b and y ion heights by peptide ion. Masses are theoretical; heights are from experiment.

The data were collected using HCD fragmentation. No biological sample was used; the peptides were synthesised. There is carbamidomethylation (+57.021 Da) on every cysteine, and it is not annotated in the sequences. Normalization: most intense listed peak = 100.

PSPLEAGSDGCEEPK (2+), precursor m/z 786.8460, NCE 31
147.113	11	y1
185.092	21	b2
244.166	56	y2
282.145	7	b3
373.208	6	y3
395.229	13	b4
502.251	6	y4
524.271	9	b5
595.309	9	b6
646.277	4	y12++
694.804	100	y13++
719.303	28	y6
738.320	13	y14++
834.330	11	y7
921.362	20	y8
978.383	68	y9
1049.420	83	y10
1178.463	68	y11
1200.484	6	b12
1291.547	20	y12
1329.526	6	b13
1388.600	26	y13
1475.632	6	y14

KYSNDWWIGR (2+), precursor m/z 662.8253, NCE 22
175.119	3	y1
232.140	25	y2
292.166	30	b2
345.224	14	y3
379.198	3	b3
493.241	3	b4
531.304	19	y4
598.778	15	y9++
608.267	55	b5
717.383	70	y5
794.347	5	b6
832.410	10	y6
946.453	11	y7
980.426	6	b7
1033.485	78	y8
1093.510	12	b8
1150.532	4	b9
1196.548	100	y9

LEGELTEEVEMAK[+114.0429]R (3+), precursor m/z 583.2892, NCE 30
175.119	14	y1
243.134	34	b2
300.155	12	b3
417.257	15	y2
429.198	9	b4
488.294	41	y3
542.282	4	b5
603.793	5	y9++
619.334	70	y4
643.330	4	b6
660.335	5	y10++
748.377	100	y5
753.367	16	y12++
772.372	13	b7
817.888	7	y13++
847.445	36	y6
901.415	17	b8
976.488	26	y7
1000.483	6	b9
1105.531	17	y8
1206.578	13	y9

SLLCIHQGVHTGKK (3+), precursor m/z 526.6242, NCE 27
147.113	2	y1
201.123	21	b2
314.207	3	b3
433.277	2	y4
474.238	1	b4
496.275	11	y9++
552.817	10	y10++
570.336	2	y5
623.822	4	b11++
632.833	39	y11++
652.332	2	b12++
689.375	100	y12++
716.380	2	b13++
726.426	3	y7
745.917	2	y13++
854.484	2	y8
991.543	2	y9

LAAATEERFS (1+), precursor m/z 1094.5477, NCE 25
256.166	8	b3
327.203	5	b4
409.219	66	y3
428.250	7	b5
538.262	100	y4
557.293	6	b6
667.305	6	y5
686.336	9	b7
768.352	6	y6
839.389	5	y7
842.437	72	b8
910.427	10	y8
989.505	75	b9

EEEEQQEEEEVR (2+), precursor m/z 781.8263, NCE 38
175.119	68	y1
259.092	100	b2
274.187	67	y2
388.135	27	b3
403.230	44	y3
517.178	10	b4
532.273	52	y4
645.236	3	b5
661.315	75	y5
790.358	73	y6
918.416	56	y7
1046.475	40	y8
1175.517	24	y9
1304.560	19	y10

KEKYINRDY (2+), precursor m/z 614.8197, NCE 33
258.145	12	b2
386.240	7	b3
453.209	4	y3
466.769	2	b7++
486.251	20	y7++
524.283	10	b8++
549.303	3	b4
550.772	5	y8++
567.252	23	y4
680.336	61	y5
843.400	100	y6
971.495	87	y7
1100.537	57	y8

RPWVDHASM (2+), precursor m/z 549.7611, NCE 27
150.058	7	y1
237.090	24	y2
254.161	3	b2
308.127	4	y3
396.201	100	b6++
431.720	77	b7++
445.186	4	y4
475.236	69	b8++
539.309	5	b4
560.213	3	y5
654.336	24	b5
659.282	1	y6
791.395	17	b6
862.432	16	b7
942.414	2	y8